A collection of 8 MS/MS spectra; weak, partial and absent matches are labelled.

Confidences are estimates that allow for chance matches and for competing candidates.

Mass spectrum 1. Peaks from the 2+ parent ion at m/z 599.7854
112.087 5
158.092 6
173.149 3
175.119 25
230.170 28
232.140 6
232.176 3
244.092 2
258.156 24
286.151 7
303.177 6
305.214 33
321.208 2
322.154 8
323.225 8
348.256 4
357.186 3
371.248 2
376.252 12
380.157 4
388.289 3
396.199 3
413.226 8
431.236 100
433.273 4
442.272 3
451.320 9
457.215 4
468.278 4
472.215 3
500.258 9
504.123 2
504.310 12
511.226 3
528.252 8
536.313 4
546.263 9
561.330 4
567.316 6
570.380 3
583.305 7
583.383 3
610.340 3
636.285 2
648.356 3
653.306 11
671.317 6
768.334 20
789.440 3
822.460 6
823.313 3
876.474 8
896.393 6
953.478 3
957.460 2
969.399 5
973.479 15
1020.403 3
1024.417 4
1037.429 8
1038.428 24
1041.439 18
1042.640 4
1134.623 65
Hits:
1) [+304.2071]-AQC[+45.9877]N[+0.9840]QQR (very likely)
Ion assignments: 175.119 y(1) +R, 303.177 y(2) +Q, 431.236 y(3) +Q, 546.263 y(4) +N[+0.9840], 823.313 y(6) +QC[+45.9877], 376.252 b(1) +[+304.2071]-A, 504.310 b(2) +Q, 653.306 b(3) +C[+45.9877], 768.334 b(4) +N[+0.9840], 896.393 b(5) +Q, 158.092 y(1)-NH3, 286.151 y(2)-NH3, 413.226 y(3)-H2O, 528.252 y(4)-H2O, 636.285 b(3)-NH3, 348.256 a(1), 112.087 R-NH3 immonium, 305.214 cleaved tag

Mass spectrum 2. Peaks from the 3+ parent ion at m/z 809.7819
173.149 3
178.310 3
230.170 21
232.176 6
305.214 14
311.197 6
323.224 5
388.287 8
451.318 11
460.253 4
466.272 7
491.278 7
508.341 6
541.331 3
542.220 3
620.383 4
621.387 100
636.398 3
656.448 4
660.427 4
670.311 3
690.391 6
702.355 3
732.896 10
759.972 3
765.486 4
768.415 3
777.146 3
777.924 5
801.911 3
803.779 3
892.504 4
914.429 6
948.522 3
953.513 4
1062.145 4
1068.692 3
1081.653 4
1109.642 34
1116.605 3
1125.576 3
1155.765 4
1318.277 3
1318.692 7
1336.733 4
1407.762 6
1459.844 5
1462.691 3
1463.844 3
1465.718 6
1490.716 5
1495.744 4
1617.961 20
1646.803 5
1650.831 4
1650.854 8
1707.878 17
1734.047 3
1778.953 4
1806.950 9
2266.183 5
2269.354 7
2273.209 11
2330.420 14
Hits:
1) [TMTpro]-GEK[TMTpro]GEP[Oxidation]GGAGADGVP[Oxidation]GK[TMTpro] (likely)
Ion assignments: 451.318 y(1) +K[TMTpro], 508.341 y(2) +G, 621.387 y(3) +P[Oxidation], 311.197 y(3)^2, 892.504 y(6) +DGV, 1318.692 y(12), 491.278 b(2) +[TMTpro]-GE, 1109.642 b(5) +K[TMTpro]GE, 1336.733 b(8) +P[Oxidation]GG, 1407.762 b(9) +A, 732.896 b(10)^2 +G, 768.415 b(11)^2 +A, 1650.854 b(12) +D, 1707.878 b(13) +G, 1806.950 b(14) +V, 1081.653 a(5), 1778.953 a(14), 803.779 precursor-H2O^3, 305.214 cleaved tag

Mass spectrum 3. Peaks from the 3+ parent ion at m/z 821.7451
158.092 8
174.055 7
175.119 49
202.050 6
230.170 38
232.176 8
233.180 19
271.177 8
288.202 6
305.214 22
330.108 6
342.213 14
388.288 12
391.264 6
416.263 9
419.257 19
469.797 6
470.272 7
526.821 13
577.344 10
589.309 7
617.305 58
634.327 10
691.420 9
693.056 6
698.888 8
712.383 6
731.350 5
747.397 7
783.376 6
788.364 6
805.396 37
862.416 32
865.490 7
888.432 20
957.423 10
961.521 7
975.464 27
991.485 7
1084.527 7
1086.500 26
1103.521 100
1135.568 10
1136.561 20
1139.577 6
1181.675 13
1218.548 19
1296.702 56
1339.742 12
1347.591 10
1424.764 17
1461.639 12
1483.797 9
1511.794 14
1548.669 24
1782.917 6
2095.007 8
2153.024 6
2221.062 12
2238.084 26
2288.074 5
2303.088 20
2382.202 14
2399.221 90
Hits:
1) [TMTpro]-NK[TMTpro]SNEDQSM[Oxidation]GNW[Dioxidation]QIR (very likely)
Theoretical neutral mass: 2462.2105 Da
Explained intensity: 54%
Ion assignments: 175.119 y(1) +R, 288.202 y(2) +I, 416.263 y(3) +Q, 634.327 y(4) +W[Dioxidation], 805.396 y(6) +GN, 419.257 b(1) +[TMTpro]-N, 469.797 b(3)^2 +K[TMTpro]S, 526.821 b(4)^2 +N, 1181.675 b(5) +E, 1296.702 b(6) +D, 1424.764 b(7) +Q, 1511.794 b(8) +S, 158.092 y(1)-NH3, 271.177 y(2)-NH3, 617.305 y(4)-NH3, 731.350 y(5)-NH3, 788.364 y(6)-NH3, 888.432 y(7)-CH4SO, 975.464 y(8)-CH4SO, 1103.521 y(9)-CH4SO, 1218.548 y(10)-CH4SO, 1347.591 y(11)-CH4SO, 1461.639 y(12)-CH4SO, 1548.669 y(13)-CH4SO, 747.397 b(8)-H2O^2, 391.264 a(1), 1483.797 a(8), 305.214 cleaved tag

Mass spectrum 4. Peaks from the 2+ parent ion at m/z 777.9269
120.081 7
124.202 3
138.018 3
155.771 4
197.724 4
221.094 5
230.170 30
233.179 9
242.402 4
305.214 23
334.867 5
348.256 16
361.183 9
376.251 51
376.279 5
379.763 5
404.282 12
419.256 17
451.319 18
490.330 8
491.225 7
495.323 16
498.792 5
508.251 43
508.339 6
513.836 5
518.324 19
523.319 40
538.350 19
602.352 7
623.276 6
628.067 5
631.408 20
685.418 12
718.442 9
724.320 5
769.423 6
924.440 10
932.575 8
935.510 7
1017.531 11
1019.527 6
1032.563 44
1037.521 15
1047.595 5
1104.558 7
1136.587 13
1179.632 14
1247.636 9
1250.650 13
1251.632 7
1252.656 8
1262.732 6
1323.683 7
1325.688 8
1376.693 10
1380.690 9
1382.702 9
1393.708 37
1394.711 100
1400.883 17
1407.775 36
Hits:
1) [TMTpro]-NVLSLTDRGEF (near certain)
Theoretical neutral mass: 1553.8374 Da
Explained intensity: 25%
Ion assignments: 508.251 y(4), 623.276 y(5) +D, 724.320 y(6) +T, 924.440 y(8) +SL, 1037.521 y(9) +L, 1136.587 y(10) +V, 419.256 b(1) +[TMTpro]-N, 518.324 b(2) +V, 631.408 b(3) +L, 718.442 b(4) +S, 932.575 b(6) +LT, 1047.595 b(7) +D, 602.352 b(8)^2 +R, 491.225 y(4)-NH3, 490.330 a(2), 120.081 F immonium, 305.214 cleaved tag

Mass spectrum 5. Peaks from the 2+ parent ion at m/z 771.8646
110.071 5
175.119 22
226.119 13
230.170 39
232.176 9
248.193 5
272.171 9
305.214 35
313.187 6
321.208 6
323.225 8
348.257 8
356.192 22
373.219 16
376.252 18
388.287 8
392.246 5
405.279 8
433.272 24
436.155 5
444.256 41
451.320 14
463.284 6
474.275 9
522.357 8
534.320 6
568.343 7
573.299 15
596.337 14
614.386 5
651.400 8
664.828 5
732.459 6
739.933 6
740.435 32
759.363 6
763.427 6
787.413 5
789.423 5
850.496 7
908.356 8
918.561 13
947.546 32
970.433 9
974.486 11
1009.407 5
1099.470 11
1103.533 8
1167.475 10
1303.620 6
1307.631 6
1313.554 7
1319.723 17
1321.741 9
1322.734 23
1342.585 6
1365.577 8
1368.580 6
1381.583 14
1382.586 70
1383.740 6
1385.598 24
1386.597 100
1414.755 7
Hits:
1) [+304.2071]-ASATC[+45.9877]GEEAPTR (very likely)
Ion assignments: 175.119 y(1) +R, 373.219 y(3) +PT, 444.256 y(4) +A, 573.299 y(5) +E, 759.363 y(7) +GE, 908.356 y(8) +C[+45.9877], 1009.407 y(9) +T, 1167.475 y(11) +SA, 376.252 b(1) +[+304.2071]-A, 463.284 b(2) +S, 534.320 b(3) +A, 970.433 b(7), 1099.470 b(8) +E, 356.192 y(3)-NH3, 348.257 a(1), 305.214 cleaved tag

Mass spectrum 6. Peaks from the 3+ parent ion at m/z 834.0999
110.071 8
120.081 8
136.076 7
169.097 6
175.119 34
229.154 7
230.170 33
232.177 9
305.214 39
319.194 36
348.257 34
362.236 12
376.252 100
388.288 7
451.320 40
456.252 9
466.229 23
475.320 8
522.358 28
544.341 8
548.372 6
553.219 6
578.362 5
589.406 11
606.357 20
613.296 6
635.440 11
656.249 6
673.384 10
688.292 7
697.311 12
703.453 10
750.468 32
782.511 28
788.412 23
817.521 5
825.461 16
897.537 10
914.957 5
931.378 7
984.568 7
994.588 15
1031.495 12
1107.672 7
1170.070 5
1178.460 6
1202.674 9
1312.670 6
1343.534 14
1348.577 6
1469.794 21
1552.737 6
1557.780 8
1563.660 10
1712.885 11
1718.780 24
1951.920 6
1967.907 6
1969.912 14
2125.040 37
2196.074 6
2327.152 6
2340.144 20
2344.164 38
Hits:
1) [+304.2071]-APAEDQDC[+45.9877]GRLPDFIAK[+304.2071] (very likely)
Ion assignments: 451.320 y(1) +K[+304.2071], 522.358 y(2) +A, 635.440 y(3) +I, 782.511 y(4) +F, 897.537 y(5) +D, 994.588 y(6) +P, 1107.672 y(7) +L, 1469.794 y(10) +C[+45.9877]GR, 1712.885 y(12) +QD, 2125.040 y(16), 376.252 b(1) +[+304.2071]-A, 544.341 b(3) +PA, 673.384 b(4) +E, 788.412 b(5) +D, 1031.495 b(7) +QD, 697.311 b(10)^2 +C[+45.9877]GR, 1718.780 b(13) +LPD, 348.257 a(1), 169.097 PA internal, 656.249 PAEDQD internal, 120.081 F immonium, 305.214 cleaved tag

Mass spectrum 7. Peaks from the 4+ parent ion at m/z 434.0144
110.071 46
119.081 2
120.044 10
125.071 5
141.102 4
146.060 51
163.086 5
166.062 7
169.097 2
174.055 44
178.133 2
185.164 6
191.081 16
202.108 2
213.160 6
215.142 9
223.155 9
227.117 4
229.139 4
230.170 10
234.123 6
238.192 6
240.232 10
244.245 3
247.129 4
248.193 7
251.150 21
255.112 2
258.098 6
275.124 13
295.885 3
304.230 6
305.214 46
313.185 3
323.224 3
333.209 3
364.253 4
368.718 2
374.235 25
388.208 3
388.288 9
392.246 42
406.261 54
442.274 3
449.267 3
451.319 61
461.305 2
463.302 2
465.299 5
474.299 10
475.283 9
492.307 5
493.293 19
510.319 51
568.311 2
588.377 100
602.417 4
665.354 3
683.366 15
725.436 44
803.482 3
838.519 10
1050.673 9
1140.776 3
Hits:
1) [TMTpro]-STW[Trp->Kynurenin]VILHHK[TMTpro] (very likely)
Theoretical neutral mass: 1732.0281 Da
Explained intensity: 54%
Ion assignments: 451.319 y(1) +K[TMTpro], 588.377 y(2) +H, 725.436 y(3) +H, 838.519 y(4) +L, 1050.673 y(6) +VI, 392.246 b(1) +[TMTpro]-S, 493.293 b(2) +T, 683.366 b(3) +W[Trp->Kynurenin], 475.283 b(2)-H2O, 665.354 b(3)-H2O, 364.253 a(1), 465.299 a(2), 185.164 VI-CO internal, 213.160 VI internal, 223.155 LH-CO internal, 247.129 HH-CO internal, 251.150 LH internal, 275.124 HH internal, 388.208 LHH internal, 463.302 VILH internal, 110.071 H immonium, 305.214 cleaved tag

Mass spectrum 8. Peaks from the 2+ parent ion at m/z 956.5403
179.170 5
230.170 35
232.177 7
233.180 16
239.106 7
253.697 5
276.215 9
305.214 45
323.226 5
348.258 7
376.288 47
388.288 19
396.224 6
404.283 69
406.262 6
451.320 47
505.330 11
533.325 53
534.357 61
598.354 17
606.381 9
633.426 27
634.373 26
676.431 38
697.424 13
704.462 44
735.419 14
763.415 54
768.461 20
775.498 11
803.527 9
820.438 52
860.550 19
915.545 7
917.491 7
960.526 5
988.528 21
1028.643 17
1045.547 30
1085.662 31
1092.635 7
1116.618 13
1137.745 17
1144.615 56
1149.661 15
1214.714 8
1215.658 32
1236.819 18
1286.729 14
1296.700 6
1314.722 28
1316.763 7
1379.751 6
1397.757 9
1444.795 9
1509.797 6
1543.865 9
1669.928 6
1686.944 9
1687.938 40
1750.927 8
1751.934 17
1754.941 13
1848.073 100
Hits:
1) [TMTpro]-VETEGPAGVAVM[Oxidation]K[TMTpro] (near certain)
Theoretical neutral mass: 1911.0632 Da
Explained intensity: 69%
Ion assignments: 451.320 y(1) +K[TMTpro], 598.354 y(2) +M[Oxidation], 697.424 y(3) +V, 768.461 y(4) +A, 1092.635 y(8), 1149.661 y(9) +G, 1379.751 y(11) +TE, 404.283 b(1) +[TMTpro]-V, 533.325 b(2) +E, 634.373 b(3) +T, 763.415 b(4) +E, 820.438 b(5) +G, 917.491 b(6) +P, 988.528 b(7) +A, 1045.547 b(8) +G, 1144.615 b(9) +V, 1215.658 b(10) +A, 1314.722 b(11) +V, 534.357 y(2)-CH4SO, 633.426 y(3)-CH4SO, 704.462 y(4)-CH4SO, 803.527 y(5)-CH4SO, 860.550 y(6)-CH4SO, 1028.643 y(8)-CH4SO, 1085.662 y(9)-CH4SO, 1444.795 y(12)-CH4SO, 1296.700 b(11)-H2O, 1397.757 b(12)-CH4SO, 376.288 a(1), 505.330 a(2), 606.381 a(3), 735.419 a(4), 960.526 a(7), 1116.618 a(9), 1286.729 a(11), 396.224 PAGVA internal, 305.214 cleaved tag

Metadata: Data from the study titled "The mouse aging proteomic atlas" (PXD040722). This sample is of Mus musculus origin. Proteolysis: trypsin. Acquisition instrument: Orbitrap Fusion Lumos.